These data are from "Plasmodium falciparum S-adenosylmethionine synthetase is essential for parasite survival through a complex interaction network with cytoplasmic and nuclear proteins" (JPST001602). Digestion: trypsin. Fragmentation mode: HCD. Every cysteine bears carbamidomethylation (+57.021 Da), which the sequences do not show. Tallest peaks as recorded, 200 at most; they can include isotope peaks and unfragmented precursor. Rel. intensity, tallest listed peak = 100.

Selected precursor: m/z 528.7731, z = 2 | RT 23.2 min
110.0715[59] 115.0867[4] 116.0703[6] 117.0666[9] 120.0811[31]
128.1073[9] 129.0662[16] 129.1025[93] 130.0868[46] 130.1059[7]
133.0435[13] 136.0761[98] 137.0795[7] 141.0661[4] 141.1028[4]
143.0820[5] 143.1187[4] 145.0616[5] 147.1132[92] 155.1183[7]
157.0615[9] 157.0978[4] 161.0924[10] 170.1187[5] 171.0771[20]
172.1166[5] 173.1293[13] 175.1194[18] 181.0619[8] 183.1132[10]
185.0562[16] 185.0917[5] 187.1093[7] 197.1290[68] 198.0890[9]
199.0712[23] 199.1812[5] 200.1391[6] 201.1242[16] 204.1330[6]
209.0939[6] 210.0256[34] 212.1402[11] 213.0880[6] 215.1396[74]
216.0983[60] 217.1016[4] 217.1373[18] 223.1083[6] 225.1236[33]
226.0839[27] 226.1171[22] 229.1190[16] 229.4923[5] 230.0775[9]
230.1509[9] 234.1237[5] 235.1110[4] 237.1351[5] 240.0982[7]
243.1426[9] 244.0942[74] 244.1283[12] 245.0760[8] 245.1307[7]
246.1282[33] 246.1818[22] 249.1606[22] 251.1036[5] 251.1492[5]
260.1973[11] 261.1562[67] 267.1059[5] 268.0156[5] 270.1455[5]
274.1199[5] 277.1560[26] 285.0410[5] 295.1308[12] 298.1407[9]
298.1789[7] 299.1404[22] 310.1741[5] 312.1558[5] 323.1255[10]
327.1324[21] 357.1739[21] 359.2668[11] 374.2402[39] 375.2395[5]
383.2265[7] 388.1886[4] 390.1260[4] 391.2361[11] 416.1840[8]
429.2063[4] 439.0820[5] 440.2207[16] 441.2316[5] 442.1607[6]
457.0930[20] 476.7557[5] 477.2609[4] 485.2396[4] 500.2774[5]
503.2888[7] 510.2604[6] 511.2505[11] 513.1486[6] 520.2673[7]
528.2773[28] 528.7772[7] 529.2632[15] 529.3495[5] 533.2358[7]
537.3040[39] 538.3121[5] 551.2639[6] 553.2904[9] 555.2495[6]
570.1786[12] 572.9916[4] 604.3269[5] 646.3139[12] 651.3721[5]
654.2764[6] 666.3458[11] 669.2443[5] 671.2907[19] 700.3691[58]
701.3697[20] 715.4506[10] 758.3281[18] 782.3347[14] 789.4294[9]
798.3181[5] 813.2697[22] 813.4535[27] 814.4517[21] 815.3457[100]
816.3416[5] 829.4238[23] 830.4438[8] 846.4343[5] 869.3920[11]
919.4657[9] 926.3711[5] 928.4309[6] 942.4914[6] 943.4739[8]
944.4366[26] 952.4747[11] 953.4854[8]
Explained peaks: y1-H2O+ = 129.1025 | y1-NH3+ = 130.0868 | y1-H2O+ 13C = 130.1059 | immonium Y = 136.0761 | immonium Y 13C = 137.0795 | y1+ = 147.1132 | a2+ = 216.0983 | a2+ 13C = 217.1016 | b2-H2O+ = 226.0839 | b2+ = 244.0942 | y2-NH3+ = 244.1283 | y2+ = 261.1562 | b3+ = 357.1739 | y3+ = 374.2402 | int(IYY) = 440.2207 | y4+ = 537.3040 | y4+ 13C = 538.3121 | y5+ = 700.3691 | y5+ 13C = 701.3697 | y6+ = 813.4535 | y6+ 13C = 814.4517 | y7+ = 942.4914
Plausible peptides:
1) NEIYYLNK, very strong
Elemental formula: C49H73N11O15 | Monoisotopic mass: 1055.5288 Da | Precursor error: +2.7 ppm | Matched intensity: 35% | Backbone bonds with an ion: 7 of 7 | Measured neutral mass: 1055.532 Da